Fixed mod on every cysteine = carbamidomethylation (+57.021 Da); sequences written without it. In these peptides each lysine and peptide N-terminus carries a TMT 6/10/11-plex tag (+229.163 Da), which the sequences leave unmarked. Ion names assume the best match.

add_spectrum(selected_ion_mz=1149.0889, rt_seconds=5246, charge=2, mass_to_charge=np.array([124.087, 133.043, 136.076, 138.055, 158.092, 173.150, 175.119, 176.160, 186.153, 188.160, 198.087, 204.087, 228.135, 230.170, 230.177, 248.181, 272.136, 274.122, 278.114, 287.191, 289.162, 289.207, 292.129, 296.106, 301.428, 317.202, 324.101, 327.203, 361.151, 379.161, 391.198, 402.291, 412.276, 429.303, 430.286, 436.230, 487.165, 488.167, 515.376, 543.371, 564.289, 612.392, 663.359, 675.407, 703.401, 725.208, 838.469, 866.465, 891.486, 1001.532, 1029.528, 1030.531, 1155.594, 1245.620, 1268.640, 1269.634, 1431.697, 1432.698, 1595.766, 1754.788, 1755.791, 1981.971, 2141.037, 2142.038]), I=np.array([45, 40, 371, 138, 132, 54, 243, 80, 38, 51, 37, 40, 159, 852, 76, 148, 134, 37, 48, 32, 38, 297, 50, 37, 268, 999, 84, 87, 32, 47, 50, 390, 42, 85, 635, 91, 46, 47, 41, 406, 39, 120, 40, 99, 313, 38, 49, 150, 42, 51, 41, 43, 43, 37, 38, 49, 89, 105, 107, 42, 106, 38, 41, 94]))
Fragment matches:
175.119,y1 +R
289.162,y2 +N
436.230,y3 +F
564.289,y4 +Q
663.359,y5 +V
1268.640,y10
1431.697,y11 +Y
1754.788,y13 +CY
317.202,b1 +S
430.286,b2 +I
543.371,b3 +I
703.401,b4 +C
866.465,b5 +Y
1029.528,b6 +Y
158.092,y1-NH3
272.136,y2-NH3
412.276,b2-H2O
289.207,a1
402.291,a2
515.376,a3
675.407,a4
838.469,a5
1001.532,a6
228.135,int QV
274.122,int IC
278.114,int YN
292.129,int YQ
296.106,int CY-CO
324.101,int CY
327.203,int QVV
361.151,int YNT-H2O
379.161,int YNT
391.198,int YQV
487.165,int CYY
133.043,imm. C(cam)
136.076,imm. Y
230.170,tag ion
1030.531,b6+i
1269.634,y10+i
1432.698,y11+i
Possible peptides:
1) SIICYYNTYQVVQFNR, probability 0.99
Modifications: only the fixed ones
Calculated mass: 2296.1513 Da
Bonds covered: 11 of 15
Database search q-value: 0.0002
Protein: Ragulator complex protein LAMTOR3 (Lamtor3, O88653)
Protein positions: 70-85
Measured neutral mass: 2296.163 Da
Order not shown by the fragments: N7-V11

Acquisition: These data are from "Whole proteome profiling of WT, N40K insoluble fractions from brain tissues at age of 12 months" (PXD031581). Biological source: Mus musculus. Recorded for this sample: run type: fraction series; material: hippocampus; time: 12 months of age; extract: RIPA-insoluble fraction (8 M urea, 2% SDS); tmt mix: wild type and N40K transgenic; fraction: 33. Digest: trypsin. These are HCD spectra acquired on Q Exactive HF.